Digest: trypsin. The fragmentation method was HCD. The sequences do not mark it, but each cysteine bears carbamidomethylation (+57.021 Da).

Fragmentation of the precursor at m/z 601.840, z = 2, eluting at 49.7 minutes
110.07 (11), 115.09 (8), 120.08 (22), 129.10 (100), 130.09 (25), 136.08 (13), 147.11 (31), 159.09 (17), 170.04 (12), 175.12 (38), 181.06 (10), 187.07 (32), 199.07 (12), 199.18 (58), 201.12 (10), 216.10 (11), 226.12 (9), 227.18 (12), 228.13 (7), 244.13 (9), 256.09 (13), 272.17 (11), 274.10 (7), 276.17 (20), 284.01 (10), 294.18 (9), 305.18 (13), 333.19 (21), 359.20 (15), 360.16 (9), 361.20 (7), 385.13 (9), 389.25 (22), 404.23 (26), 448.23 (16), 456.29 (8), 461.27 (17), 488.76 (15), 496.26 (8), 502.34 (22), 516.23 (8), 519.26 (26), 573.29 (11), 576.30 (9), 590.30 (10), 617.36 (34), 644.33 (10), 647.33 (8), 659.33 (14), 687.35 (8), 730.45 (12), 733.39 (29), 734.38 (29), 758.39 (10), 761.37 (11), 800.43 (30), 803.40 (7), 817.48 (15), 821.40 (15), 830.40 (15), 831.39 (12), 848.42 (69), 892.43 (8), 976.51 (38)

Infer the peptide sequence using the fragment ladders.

Precursor: m/z 601.840; charge: 2+; neutral mass: 1201.665 Da.

Here is the y series, read from the C-terminus and starting from water plus a proton (19.018):
y1 147.11: +128.09 = K
y2 333.19: +186.08 = W
y3 404.23: +71.04 = A
y 733.39: +329.16 = an open gap
y 848.42: +115.03 = D
y 976.51: +128.09 = K
Going from the last y ion to the whole peptide (MH+): 226.16 = perhaps L/I + L/I

Putting the steps together: <gap 226.16>KD<gap 329.16>AWK. This is not a full sequence.

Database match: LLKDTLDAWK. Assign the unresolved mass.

226.16: LL, 226.168 by calculation
329.16: TLD, 329.159 by calculation
The whole peptide comes to 1201.671 Da, against 1201.665 measured.

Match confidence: firm, 99%
Fragment assignments: 129.10 = y1-18, 130.09 = y1-17, 147.11 = y1, 159.09 = imm. W, 199.18 = a2, 227.18 = b2, 333.19 = y2, 404.23 = y3, 488.76 = y8^2+, 733.39 = y6, 830.40 = y7-18, 831.39 = y7-17, 848.42 = y7, 976.51 = y8